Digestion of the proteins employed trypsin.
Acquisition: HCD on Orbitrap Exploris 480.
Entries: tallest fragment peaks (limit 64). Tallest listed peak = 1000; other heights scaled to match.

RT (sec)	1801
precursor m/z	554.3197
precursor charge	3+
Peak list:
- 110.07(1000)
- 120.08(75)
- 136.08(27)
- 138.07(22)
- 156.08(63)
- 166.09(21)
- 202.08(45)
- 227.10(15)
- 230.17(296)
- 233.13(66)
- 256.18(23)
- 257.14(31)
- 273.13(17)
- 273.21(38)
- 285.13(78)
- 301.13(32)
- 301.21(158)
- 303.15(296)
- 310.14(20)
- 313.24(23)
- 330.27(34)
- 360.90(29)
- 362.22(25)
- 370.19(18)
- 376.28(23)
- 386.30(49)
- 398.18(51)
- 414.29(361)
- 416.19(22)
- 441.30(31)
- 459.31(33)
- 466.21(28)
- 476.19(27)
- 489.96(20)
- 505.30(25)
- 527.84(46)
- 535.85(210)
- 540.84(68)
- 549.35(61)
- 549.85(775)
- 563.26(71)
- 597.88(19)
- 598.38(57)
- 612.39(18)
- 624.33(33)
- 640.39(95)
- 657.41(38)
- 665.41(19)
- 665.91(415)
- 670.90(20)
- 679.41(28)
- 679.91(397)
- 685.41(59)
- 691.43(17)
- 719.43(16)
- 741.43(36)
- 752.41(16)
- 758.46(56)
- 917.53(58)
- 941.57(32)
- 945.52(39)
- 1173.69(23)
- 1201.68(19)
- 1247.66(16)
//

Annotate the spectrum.
110.07,imm H
120.08,imm F
136.08,imm Y
166.09,y1+
227.10,internal PE
230.17,cleaved tag
273.13,internal YH-CO
273.21,a1+
285.13,y2-H2O+
301.13,internal YH
301.21,b1+
303.15,y2+
386.30,a2+
398.18,internal PYH
414.29,b2+
441.30,internal TK[TMT6plex]-H2O
459.31,internal TK[TMT6plex]
466.21,y3+
540.84,b6-H2O++
549.85,b6++
563.26,y4+
598.38,b7++
612.39,a4+
624.33,y8++
640.39,b4+
670.90,b8-H2O++
679.91,b8++
685.41,internal PETK[TMT6plex]
719.43,internal TK[TMT6plex]PY
741.43,b5+
945.52,internal PETK[TMT6plex]PY
1247.66,y8+

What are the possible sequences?
#1 [TMT6plex]-ALPETK[TMT6plex]PYHF (confidence 0.99)

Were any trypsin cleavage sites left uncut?
None were missed.